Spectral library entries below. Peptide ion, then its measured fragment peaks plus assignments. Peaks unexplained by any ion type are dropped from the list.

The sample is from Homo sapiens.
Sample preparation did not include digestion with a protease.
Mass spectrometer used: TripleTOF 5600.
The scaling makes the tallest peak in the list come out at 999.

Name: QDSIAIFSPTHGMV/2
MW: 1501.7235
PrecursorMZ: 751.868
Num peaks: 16
227.069 412 b2-NH3
244.096 999 b2
313.117 373 b3-H2O
331.127 379 b3
426.196 616 b4-H2O
427.185 370 b4-NH3
498.215 510 b5-NH3
641.314 442 y6
728.348 711 y7
742.856 353 parent-H2O(2+)
875.403 469 y8
942.472 385 b9-NH3
988.495 790 y9
1059.527 292 y10
1172.624 302 y11
1259.639 309 y12
Reliability: very high, 99%

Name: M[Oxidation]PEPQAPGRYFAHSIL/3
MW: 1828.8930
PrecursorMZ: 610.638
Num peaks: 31
181.099 194 b2-CH4SO
226.119 187 int. APG
245.096 240 b2
245.187 51 y2
297.156 105 int. PQA
310.141 255 b3-CH4SO
356.127 42 b3-H2O
374.138 289 b3
451.265 29 y4-H2O
469.279 56 y4
604.633 55 parent-H2O(3+)
604.967 69 parent-NH3(3+)
670.294 29 b6
1125.522 44 b10-H2O
1142.595 36 y10-H2O
1160.634 93 y10
1231.649 107 y11
1297.626 341 b12-CH4SO
1361.639 29 b12
1434.685 158 b13-CH4SO
1438.736 81 y13-H2O
1456.764 450 y13
1521.733 183 b14-CH4SO
1567.706 292 b14-H2O
1567.779 77 y14-H2O
1585.714 333 b14
1585.795 75 y14
1680.798 182 b15-H2O
1682.864 104 y15
1698.802 132 b15
1829.900 999 parent
Reliability: very high, 99%

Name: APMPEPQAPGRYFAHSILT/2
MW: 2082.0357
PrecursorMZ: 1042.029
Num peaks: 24
104.054 104 Imm-M
110.071 129 Imm-H
136.078 172 Imm-Y
141.104 185 a2
169.100 234 b2
226.120 309 int. APG
282.125 200 b3-H2O
523.251 87 int. PEPQA
526.236 120 b5
570.334 96 y5
860.406 138 b16-H2O(2+)
892.465 154 y16(2+)
1243.647 111 y11-H2O
1261.669 236 y11
1332.706 144 y12
1442.685 145 b13
1557.808 156 y14
1650.782 192 b15
1719.829 143 b16-H2O
1737.801 217 b16
1783.890 189 y16
1832.865 245 b17-H2O
1850.903 148 b17
2083.050 999 parent
Reliability: very high, 99%